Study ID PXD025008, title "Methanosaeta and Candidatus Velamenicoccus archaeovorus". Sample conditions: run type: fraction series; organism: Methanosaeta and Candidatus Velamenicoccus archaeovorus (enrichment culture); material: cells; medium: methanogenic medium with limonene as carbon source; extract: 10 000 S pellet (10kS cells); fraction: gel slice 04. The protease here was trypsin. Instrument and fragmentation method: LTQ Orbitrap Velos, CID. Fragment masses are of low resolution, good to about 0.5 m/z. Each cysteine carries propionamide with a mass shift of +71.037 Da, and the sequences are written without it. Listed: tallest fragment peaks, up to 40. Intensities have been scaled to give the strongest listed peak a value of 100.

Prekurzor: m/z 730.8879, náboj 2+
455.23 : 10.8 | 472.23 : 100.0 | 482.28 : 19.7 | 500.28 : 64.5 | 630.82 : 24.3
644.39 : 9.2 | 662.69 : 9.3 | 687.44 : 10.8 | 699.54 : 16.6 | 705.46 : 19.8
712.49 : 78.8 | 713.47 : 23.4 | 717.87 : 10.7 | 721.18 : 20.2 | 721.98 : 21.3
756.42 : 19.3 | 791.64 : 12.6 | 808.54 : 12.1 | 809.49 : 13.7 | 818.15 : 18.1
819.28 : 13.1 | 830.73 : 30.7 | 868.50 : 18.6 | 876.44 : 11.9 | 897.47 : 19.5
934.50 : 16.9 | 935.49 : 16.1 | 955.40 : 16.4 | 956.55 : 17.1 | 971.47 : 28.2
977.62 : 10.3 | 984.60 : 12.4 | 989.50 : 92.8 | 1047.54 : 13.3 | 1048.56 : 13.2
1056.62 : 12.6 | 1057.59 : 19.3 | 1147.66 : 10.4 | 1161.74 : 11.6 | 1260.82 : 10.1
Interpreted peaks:
m/z 472.23: y4
m/z 699.54: y7 +GGI
m/z 756.42: y8 +G
m/z 984.60: y10 +DI
m/z 1147.66: y11 +Y
m/z 1260.82: y12 +I
m/z 630.82: y12^2+
m/z 705.46: b6
m/z 876.44: b9 +GGG
m/z 989.50: b10 +I
m/z 455.23: y4-NH3
m/z 971.47: b10-H2O
m/z 687.44: b6-H2O or y13^2+
m/z 721.98: precursor-H2O^2+
Peptide call: SIIYDIGGGIPNNK
Confidence: very strong
PTMs: none
Monoisotopic mass: 1459.7671 Da
Backbone bonds with an ion: 7 of 13